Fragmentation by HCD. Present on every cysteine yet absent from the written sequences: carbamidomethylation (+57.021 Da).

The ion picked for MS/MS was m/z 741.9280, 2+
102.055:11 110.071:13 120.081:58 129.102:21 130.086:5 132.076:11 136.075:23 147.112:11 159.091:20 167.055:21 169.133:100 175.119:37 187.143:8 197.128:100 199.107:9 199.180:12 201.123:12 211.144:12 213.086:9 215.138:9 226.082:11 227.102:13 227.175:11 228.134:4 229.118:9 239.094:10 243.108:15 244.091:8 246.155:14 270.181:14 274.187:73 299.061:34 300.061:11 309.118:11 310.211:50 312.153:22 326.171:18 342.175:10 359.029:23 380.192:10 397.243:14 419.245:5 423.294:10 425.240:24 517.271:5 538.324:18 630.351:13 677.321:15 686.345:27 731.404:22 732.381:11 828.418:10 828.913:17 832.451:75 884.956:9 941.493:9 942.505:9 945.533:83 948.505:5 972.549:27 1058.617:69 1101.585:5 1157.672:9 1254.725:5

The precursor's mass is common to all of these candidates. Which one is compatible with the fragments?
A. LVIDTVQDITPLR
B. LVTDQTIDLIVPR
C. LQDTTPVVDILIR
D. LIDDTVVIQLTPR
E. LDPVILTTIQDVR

Answer: E

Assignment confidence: confident
Assignments: 175.119 is y1 +R, 274.187 is y2 +V, 517.271 is y4 +QD, 630.351 is y5 +I, 731.404 is y6 +T, 832.451 is y7 +T, 945.533 is y8 +L, 1058.617 is y9 +I, 1254.725 is y11 +PV, 229.118 is b2 +LD, 326.171 is b3 +P, 425.240 is b4 +V, 538.324 is b5 +I, 201.123 is a2, 397.243 is a4, 310.211 is int. PVI, 312.153 is int. DPV, 423.294 is int. PVIL